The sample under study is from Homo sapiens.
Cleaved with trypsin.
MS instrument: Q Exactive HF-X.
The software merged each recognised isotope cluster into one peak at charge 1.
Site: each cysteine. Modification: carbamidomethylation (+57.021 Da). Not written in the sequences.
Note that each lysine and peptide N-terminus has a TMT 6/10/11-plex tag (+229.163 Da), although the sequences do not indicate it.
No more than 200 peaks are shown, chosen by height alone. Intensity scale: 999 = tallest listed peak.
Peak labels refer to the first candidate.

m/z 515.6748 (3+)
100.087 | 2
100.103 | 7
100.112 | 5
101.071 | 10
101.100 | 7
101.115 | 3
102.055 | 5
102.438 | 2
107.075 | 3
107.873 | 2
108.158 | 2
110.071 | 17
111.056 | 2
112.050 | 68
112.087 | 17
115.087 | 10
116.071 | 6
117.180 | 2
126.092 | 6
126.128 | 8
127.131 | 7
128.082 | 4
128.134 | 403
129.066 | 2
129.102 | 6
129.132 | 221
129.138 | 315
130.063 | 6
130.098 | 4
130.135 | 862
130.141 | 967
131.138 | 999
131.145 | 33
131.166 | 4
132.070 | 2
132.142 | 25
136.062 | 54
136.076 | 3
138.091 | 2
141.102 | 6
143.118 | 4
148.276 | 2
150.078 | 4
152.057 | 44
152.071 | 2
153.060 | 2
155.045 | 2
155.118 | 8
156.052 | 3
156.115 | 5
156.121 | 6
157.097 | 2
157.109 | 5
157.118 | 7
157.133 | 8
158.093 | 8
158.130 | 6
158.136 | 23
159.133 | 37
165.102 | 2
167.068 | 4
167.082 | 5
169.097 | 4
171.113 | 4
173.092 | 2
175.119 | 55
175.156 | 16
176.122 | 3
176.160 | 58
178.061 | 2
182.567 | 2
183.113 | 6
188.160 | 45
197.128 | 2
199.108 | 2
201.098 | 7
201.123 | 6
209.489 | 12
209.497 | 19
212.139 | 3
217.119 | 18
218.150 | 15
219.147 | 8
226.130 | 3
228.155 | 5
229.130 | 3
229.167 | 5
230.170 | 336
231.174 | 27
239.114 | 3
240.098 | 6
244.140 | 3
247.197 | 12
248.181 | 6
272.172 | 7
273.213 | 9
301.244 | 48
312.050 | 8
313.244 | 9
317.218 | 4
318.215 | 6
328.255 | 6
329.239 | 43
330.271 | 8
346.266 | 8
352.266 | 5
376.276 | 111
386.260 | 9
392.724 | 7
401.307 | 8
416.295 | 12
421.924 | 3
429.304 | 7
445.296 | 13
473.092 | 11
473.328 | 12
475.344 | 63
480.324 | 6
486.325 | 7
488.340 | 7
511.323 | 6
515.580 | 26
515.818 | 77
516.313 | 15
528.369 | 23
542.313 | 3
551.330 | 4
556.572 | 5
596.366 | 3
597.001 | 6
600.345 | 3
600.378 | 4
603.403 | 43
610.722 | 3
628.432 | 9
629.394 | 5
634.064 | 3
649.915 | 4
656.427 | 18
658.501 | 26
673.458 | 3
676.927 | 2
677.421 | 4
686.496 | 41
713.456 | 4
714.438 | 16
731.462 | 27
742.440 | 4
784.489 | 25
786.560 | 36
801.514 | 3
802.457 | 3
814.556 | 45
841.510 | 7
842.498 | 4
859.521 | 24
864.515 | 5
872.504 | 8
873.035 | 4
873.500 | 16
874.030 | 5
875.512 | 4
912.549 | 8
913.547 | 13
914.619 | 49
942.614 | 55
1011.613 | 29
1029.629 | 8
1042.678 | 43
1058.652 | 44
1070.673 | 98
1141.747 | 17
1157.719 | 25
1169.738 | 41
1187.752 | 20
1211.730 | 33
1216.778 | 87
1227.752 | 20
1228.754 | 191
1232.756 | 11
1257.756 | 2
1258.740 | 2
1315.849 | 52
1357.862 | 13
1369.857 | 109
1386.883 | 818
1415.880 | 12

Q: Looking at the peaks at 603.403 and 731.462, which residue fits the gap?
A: The spacing of 128.059 matches glutamine (Q), whose residue mass is 128.059.

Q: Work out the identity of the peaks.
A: [(376.28, "y1"), (475.34, "y2"), (603.40, "y3"), (731.46, "y4"), (859.52, "y5"), (1216.78, "y6"), (329.24, "b1"), (686.50, "b2"), (814.56, "b3"), (942.61, "b4"), (1070.67, "b5"), (1169.74, "b6"), (713.46, "y4-H2O"), (714.44, "y4-NH3"), (842.50, "y5-NH3"), (600.38, "y6-NH3(2+)"), (301.24, "a1"), (658.50, "a2"), (786.56, "a3"), (914.62, "a4"), (1042.68, "a5"), (1141.75, "a6"), (742.44, "internal-KQQQ"), (101.07, "imm Q"), (230.17, "whole tag"), (126.13, "tag reporter"), (127.13, "tag reporter"), (128.13, "tag reporter"), (129.13, "tag reporter"), (129.14, "tag reporter"), (130.14, "tag reporter"), (130.14, "tag reporter"), (131.14, "tag reporter"), (131.15, "tag reporter"), (231.17, "whole tag+i")]

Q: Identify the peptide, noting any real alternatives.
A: {"VKQQQVK": "99%"}

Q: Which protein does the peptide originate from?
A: Fibrinogen-like protein 1 (FGL1, Q08830), residues 44 to 50.